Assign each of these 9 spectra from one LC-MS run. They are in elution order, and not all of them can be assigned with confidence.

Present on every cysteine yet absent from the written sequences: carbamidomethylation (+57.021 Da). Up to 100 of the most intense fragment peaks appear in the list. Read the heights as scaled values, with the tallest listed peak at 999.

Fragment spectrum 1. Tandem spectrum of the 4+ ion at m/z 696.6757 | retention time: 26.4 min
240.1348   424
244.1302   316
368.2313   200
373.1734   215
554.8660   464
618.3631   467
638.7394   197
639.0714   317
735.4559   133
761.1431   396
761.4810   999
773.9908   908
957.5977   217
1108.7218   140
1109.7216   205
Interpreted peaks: 240.1348 (int PAA); 244.1302 (b3); 368.2313 (int KPAA); 373.1734 (b4); 554.8660 (y11^2); 618.3631 (b13^2); 638.7394 (y20^3); 639.0714 (y20^3 M+1); 761.1431 (y24^3); 761.4810 (y24^3 M+1); 773.9908 (y16^2); 957.5977 (y20^2); 1108.7218 (y11); 1109.7216 (y11 M+1)
Proposed sequence: TAAEKPAAKPAAKPAAAKPAAAKKPAVKK with an M+2 precursor (about even)

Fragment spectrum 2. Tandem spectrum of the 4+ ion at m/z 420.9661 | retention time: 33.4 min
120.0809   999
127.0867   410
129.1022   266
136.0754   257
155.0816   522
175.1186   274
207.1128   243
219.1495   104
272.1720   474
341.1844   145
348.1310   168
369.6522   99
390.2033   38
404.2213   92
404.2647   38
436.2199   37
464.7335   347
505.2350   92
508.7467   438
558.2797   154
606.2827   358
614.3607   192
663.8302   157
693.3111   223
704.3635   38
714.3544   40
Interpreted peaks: 127.0867 (a2); 155.0816 (b2); 175.1186 (y1); 404.2647 (y3); 464.7335 (y8^2); 663.8302 (y12^2); 704.3635 (y6); 714.3544 (y13^2)
Proposed sequence: GPVTGNNISHANN[+0.9840]KTR (about even); GPVTGNNISHAN[+0.9840]NKTR (less likely)

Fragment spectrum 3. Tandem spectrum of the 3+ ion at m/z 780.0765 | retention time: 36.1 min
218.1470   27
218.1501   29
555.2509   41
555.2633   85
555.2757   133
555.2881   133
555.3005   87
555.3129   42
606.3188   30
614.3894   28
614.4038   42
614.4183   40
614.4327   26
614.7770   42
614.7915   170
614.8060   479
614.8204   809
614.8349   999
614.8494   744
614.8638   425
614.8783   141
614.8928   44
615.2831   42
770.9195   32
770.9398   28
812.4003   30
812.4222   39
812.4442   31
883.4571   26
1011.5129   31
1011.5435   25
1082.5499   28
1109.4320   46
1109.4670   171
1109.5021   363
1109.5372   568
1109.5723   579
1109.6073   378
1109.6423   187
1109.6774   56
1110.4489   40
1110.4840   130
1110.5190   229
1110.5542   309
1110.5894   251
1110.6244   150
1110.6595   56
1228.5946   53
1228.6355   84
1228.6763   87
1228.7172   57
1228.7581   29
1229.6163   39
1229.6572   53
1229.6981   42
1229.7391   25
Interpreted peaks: no assignments
Proposed sequence: no reliable match

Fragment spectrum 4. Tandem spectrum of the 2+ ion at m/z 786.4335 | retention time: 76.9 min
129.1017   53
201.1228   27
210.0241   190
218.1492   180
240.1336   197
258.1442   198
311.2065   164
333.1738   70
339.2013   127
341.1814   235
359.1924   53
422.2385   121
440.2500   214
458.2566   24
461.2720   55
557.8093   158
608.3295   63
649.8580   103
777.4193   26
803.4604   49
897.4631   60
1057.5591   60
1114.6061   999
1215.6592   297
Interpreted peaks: 129.1017 (a2); 201.1228 (y2-NH3); 218.1492 (y2); 240.1336 (b3-H2O); 258.1442 (b3); 333.1738 (y3); 339.2013 (b4-H2O); 359.1924 (int GTVT); 440.2500 (b5-H2O); 458.2566 (b5); 461.2720 (y4); 557.8093 (y11^2); 608.3295 (y12^2); 777.4193 (prec-H2O^2); 803.4604 (y8); 1114.6061 (y11); 1215.6592 (y12)
Proposed sequence: VGTVTPDVATAVKN[+0.9840]AK (highly likely)
Precursor error: -2.7 ppm

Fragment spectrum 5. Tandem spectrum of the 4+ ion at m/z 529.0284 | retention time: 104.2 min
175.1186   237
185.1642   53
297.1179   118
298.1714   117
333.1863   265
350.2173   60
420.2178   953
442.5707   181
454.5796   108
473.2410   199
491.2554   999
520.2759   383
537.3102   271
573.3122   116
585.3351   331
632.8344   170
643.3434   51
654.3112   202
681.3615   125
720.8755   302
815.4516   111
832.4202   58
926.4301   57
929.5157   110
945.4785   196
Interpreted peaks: 175.1186 (y1); 185.1642 (a2); 333.1863 (y3); 350.2173 (b3); 420.2178 (y4); 454.5796 (b12^3); 473.2410 (y9^2); 491.2554 (y5); 632.8344 (b11^2); 654.3112 (y6); 681.3615 (b12^2); 720.8755 (b13-H2O^2); 926.4301 (b8); 945.4785 (y9)
Proposed sequence: IVHCLSTDIKPPPYASGTR with an M+1 precursor (almost certain)

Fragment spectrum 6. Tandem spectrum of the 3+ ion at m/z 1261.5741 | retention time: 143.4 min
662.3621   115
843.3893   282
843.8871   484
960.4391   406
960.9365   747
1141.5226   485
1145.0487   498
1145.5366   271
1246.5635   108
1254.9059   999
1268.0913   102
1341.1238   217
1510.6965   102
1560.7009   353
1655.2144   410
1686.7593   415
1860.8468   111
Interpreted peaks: 1145.5366 (y21^2); 1246.5635 (b12); 1254.9059 (prec-H2O^3); 1268.0913 (y23^2); 1510.6965 (y27^2)
Proposed sequence: TAADLGMTNSHFMNPTGLPHPDHYSSAHDM[+15.9949]ATLAR with an M+2 precursor (about even); TAADLGMTNSHFM[+15.9949]NPTGLPHPDHYSSAHDMATLAR with an M+2 precursor (less likely)

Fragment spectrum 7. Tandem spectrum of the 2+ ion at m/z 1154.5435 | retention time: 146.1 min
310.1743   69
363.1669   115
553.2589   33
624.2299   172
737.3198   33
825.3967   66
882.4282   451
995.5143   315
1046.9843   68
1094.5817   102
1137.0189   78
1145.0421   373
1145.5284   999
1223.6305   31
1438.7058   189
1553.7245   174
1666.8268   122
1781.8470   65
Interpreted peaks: 310.1743 (y2); 363.1669 (b3); 553.2589 (y4); 624.2299 (b5-NH3); 737.3198 (b6-NH3); 825.3967 (y7); 882.4282 (y8); 995.5143 (y9); 1094.5817 (y10); 1145.0421 (prec-H2O^2); 1145.5284 (prec-NH3^2); 1438.7058 (y13); 1553.7245 (y14); 1666.8268 (y15); 1781.8470 (y16)
Proposed sequence: QSFYDLDSEQVLGSGKNEYK with an M+1 precursor (almost certain)

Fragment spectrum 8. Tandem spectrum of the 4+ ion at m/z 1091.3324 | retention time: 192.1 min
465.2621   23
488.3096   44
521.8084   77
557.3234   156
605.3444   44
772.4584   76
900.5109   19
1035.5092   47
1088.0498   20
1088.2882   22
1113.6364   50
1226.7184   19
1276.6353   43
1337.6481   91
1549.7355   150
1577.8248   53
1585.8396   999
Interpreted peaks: 465.2621 (y9^2); 488.3096 (y4); 521.8084 (y10^2); 557.3234 (y11^2); 1113.6364 (y11)
Proposed sequence: N[+0.9840]LSAKLATQLRPEERALFDVYLMMLEDVALGGEVVEVIK with an M+1 precursor (less likely); NLSAKLATQLRPEERALFDVYLMMLEDVALGGEVVEVIK with an M+2 precursor (less likely); NLSAKLATQ[+0.9840]LRPEERALFDVYLMMLEDVALGGEVVEVIK with an M+1 precursor (less likely)

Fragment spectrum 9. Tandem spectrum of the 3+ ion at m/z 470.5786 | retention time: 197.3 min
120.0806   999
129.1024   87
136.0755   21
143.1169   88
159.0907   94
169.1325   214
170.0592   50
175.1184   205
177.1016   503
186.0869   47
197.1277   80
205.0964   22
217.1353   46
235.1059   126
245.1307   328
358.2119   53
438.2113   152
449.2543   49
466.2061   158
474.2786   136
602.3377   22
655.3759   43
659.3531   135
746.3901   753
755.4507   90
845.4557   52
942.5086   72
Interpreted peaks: 120.0806 (Imm-F); 159.0907 (Imm-W); 169.1325 (int PV-CO); 175.1184 (y1); 177.1016 (a2); 186.0869 (int GQ); 197.1277 (int PV); 205.0964 (b2); 438.2113 (a5); 466.2061 (b5); 474.2786 (y3); 602.3377 (y4); 659.3531 (y5); 746.3901 (y6); 845.4557 (y7); 942.5086 (y8)
Proposed sequence: GFGGFPVSGQWLR with an M+2 precursor (almost certain)

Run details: In terms of species, the sample is from Pseudomonas putida KT2440. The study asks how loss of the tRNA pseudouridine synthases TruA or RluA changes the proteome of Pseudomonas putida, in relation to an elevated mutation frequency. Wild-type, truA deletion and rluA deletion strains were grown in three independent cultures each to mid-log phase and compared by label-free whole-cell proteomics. Sample details: strain: PaW85 (KT2440 isogenic); material: whole cells; genotype: rluA deletion; medium: M9 glucose + casamino acids; time: mid-log phase. The digest was prepared with trypsin. Data acquired on LTQ Orbitrap XL.